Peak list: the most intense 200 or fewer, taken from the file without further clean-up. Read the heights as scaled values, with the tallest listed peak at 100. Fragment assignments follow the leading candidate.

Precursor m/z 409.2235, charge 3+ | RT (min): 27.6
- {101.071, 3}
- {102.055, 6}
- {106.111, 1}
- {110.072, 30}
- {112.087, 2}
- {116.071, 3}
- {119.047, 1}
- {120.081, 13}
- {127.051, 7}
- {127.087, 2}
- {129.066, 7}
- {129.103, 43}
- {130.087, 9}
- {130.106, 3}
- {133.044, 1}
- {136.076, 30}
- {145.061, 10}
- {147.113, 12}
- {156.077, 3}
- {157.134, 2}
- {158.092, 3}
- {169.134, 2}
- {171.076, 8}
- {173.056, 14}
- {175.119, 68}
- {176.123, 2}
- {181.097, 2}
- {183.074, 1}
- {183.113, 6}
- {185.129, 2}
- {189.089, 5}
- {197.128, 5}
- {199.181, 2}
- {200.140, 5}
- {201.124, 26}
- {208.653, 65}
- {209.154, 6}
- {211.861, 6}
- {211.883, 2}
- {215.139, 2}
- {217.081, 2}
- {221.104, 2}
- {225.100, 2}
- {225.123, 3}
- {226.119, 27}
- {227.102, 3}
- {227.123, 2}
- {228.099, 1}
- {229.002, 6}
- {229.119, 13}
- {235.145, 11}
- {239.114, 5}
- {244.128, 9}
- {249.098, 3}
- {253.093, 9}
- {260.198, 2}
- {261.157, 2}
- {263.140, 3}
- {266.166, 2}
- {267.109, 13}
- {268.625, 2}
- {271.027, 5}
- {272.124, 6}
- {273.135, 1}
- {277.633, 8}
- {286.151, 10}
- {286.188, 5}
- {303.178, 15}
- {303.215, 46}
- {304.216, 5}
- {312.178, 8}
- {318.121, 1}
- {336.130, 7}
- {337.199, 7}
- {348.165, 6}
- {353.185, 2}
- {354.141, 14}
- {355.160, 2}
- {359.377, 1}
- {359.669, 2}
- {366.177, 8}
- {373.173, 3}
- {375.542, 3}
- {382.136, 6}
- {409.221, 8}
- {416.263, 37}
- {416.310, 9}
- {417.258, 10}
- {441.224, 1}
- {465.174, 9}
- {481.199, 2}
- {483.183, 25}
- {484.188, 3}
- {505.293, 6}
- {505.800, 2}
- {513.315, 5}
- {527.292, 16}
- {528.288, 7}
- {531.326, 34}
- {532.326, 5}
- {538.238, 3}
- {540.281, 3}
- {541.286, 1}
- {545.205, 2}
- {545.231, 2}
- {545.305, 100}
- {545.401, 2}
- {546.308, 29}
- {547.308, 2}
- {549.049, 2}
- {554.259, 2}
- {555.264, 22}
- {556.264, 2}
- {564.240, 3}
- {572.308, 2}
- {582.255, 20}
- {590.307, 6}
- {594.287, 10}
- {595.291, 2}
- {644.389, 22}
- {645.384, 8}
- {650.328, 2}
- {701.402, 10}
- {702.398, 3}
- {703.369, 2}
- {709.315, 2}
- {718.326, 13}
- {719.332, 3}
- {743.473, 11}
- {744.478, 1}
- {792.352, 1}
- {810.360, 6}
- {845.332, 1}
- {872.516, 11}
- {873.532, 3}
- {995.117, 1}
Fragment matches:
- y1, 175.119
- y2, 303.215
- y3^2, 208.653
- y4, 531.326
- y4^2, 266.166
- y6, 743.473
- y7, 872.516
- y8^2, 505.293
- y8^3, 337.199
- y9^3, 375.542
- b2, 217.081
- b3, 354.141
- b4, 483.183
- b5, 582.255
- b6^2, 348.165
- b7, 810.360
- y1-17, 158.092
- y2-17, 286.188
- y3-17^2, 200.140
- y4-18, 513.315
- b3-18, 336.130
- b4-18, 465.174
- b5-18, 564.240
- b7-18, 792.352
- a2, 189.089
- a5, 554.259
- precursor^3, 409.221
- int HEV, 366.177
- int DHE, 382.136
- immonium E, 102.055
- immonium H, 110.072
- immonium R-17, 112.087
- y1 13C, 176.123
- y3^2 13C, 209.154
- y2 13C, 304.216
- b4 13C, 484.188
- y4 13C, 532.326
- y6 13C, 744.478
Match: TDHEVLDLKR - near certain, 99%
Modified residues: none | Calculated monoisotopic mass: 1224.6463 Da | Error: +2.0 ppm | Explained intensity: 37% | Precursor neutral mass: 1224.649 Da

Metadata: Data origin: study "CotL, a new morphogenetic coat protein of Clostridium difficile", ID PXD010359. This sample is of Clostridioides difficile 630 origin. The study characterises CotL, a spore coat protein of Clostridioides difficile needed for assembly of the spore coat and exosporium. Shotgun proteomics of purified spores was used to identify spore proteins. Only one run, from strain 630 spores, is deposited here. Sample details: strain: 630; material: spores; extract: total spore proteins, urea 8 M. Proteins were subjected to digestion with trypsin. Mass spectrometer Q Exactive HF, fragmentation HCD.